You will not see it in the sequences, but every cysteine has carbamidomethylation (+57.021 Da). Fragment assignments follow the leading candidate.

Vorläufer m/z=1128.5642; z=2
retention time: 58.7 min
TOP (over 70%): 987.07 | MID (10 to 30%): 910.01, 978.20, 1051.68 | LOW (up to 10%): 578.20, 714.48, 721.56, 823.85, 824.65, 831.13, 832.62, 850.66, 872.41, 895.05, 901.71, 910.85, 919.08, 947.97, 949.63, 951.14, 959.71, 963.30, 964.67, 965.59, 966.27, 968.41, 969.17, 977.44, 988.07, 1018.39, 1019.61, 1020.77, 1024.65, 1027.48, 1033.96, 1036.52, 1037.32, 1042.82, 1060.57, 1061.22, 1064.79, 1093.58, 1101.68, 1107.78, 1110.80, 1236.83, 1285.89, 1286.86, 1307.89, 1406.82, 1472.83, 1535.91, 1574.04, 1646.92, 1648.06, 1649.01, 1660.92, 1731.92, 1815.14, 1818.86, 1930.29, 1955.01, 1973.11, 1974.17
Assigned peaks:
y19++	987.07
b21++	1051.68
y19-H2O++	978.20
y11	1286.86
y9	1020.77
y20++	1036.52
b13	1236.83
y19	1973.11
y13	1472.83
y7	850.66
y8	949.63
y6	721.56
y17++	895.05
b15	1406.82
y15++	831.13
b14	1307.89
b17	1649.01
y19-H2O	1955.01
y15	1660.92
y7-H2O	832.62
y19 iso1	1974.17
b12	1107.78
b16	1535.91
b18	1815.14
Peptide: ALVPSGASTGEHEAVELR(+10)DGDK(+8), high, 99%
Molecular formula: C81[13C]12H152N22[15N]6O36
Share of listed intensity explained: 60%
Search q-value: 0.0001
From protein: Enolase (eno, A6QF85)
Order not fixed by the main ion series: A1-L2, P4-S5, G6-A7, S8-T9, G10-E11, D19-D21

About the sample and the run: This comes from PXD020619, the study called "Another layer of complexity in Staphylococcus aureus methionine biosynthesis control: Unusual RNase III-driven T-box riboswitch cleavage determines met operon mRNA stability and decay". The sample is from Staphylococcus aureus subsp. aureus str. Newman. The peptides come from proteins digested with trypsin. Fragmented by CID. MS2 resolution: low (0.5 m/z tolerance).